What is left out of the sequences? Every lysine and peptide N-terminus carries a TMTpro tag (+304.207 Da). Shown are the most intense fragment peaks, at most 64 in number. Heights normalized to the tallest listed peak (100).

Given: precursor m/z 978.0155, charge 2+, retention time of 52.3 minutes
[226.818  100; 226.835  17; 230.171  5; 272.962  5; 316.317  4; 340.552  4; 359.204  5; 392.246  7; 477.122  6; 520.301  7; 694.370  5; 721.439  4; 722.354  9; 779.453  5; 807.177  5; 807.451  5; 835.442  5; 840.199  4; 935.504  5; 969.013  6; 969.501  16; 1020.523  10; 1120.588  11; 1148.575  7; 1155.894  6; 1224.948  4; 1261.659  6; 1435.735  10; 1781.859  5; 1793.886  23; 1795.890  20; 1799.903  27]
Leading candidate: SQSSLQGQIGTQNFR
Certainty: 60%
Other contenders: SQSSLQGQLGTQNFR [35%]
Leucine and isoleucine cannot be told apart here.
Measured neutral mass: 1954.016 Da
Ions assigned under the best match:
m/z 722.354: y6
m/z 835.442: y7
m/z 1020.523: y9
m/z 1148.575: y10
m/z 1261.659: y11
m/z 1435.735: y13
m/z 392.246: b1
m/z 520.301: b2
m/z 694.370: b4
m/z 807.451: b5
m/z 935.504: b6
m/z 1120.588: b8
m/z 779.453: a5
m/z 969.013: p-H2O++
m/z 969.501: p-NH3++

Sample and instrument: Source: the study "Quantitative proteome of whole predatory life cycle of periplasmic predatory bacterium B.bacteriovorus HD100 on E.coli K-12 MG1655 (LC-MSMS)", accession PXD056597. Sampled organism(s): Bdellovibrio bacteriovorus HD100. Recorded for this sample: strain: HD100 and K-12 MG1655; material: cell pellet; genotype: wild type; medium: Ca/HEPES buffer. Protein digestion was performed with trypsin. Instrument for these spectra: Orbitrap Fusion Lumos.